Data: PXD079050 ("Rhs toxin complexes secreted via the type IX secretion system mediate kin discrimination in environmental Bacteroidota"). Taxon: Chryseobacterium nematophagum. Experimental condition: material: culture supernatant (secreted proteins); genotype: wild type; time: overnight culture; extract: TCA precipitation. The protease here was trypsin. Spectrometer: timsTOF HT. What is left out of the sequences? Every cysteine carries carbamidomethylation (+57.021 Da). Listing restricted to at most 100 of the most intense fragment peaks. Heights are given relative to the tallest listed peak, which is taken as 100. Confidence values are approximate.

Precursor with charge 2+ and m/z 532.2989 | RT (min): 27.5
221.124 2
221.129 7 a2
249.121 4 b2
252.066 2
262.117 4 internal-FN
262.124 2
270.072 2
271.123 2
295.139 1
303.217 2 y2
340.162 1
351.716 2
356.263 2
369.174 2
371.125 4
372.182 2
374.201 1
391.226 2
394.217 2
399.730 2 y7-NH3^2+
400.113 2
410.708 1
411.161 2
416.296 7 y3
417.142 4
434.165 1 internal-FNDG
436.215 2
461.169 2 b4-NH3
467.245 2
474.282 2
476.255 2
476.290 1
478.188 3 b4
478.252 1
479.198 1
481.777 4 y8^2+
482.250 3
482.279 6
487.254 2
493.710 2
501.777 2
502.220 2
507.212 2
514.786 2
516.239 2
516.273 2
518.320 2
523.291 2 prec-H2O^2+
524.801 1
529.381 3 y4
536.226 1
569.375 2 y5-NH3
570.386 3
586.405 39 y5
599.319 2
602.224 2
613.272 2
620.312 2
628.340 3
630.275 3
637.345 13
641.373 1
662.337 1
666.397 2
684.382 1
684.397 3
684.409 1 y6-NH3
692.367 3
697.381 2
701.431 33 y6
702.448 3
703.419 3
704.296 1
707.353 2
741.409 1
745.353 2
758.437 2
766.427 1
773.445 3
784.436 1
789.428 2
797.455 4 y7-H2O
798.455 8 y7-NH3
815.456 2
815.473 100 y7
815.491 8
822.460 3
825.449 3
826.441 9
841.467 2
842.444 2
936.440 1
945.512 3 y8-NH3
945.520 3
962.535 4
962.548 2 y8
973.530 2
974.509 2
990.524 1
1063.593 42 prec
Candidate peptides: {"TFNDGILKR": "99%"}
PTMs: none
Molecular formula: C47H78N14O14
Theoretical neutral mass: 1062.5822 Da
Error: +1.0 ppm
Explained intensity: 60%
Bonds covered: 7 of 8
Protein match: RHS repeat-associated core domain-containing protein (D1632_05400, A0A3M7LE95)
Protein positions: 593-601
Species: Chryseobacterium nematophagum
Observed mass: 1062.583 Da
Order not shown by the fragments: K8-R9